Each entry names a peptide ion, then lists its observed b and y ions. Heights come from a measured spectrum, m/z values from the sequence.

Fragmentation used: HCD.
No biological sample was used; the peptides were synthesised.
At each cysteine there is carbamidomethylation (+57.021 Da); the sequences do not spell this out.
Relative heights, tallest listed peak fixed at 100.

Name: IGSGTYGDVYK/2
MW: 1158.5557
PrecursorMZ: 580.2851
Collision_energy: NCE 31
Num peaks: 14
147.113 8 y1
171.113 33 b2
258.145 6 b3
310.176 16 y2
315.166 1 b4
409.245 12 y3
423.206 2 y7^2+
524.271 4 y4
581.293 26 y5
744.356 32 y6
845.404 15 y7
902.425 26 y8
989.457 42 y9
1046.479 100 y10

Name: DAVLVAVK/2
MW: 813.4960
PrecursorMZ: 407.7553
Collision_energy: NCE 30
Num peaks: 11
147.113 27 y1
187.071 72 b2
246.181 29 y2
286.140 23 b3
314.723 3 y6^2+
317.218 47 y3
399.224 3 b4
416.287 57 y4
529.371 100 y5
628.439 71 y6
699.476 3 y7

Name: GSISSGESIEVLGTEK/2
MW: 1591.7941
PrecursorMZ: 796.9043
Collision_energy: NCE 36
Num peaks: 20
145.061 14 b2
147.113 16 y1
258.145 32 b3
276.155 18 y2
345.177 16 b4
377.203 23 y3
432.209 1 b5
434.225 100 y4
489.230 1 b6
547.309 98 y5
618.273 2 b7
646.377 48 y6
775.420 49 y7
888.504 20 y8
975.536 37 y9
1104.578 11 y10
1161.600 31 y11
1248.632 24 y12
1317.653 7 b14
1335.664 27 y13

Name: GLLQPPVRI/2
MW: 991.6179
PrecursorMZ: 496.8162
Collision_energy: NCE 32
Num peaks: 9
171.113 9 b2
242.666 2 y4^2+
284.197 11 b3
288.203 2 y2
291.192 9 y5^2+
484.324 9 y4
581.377 100 y5
709.436 16 y6
822.520 7 y7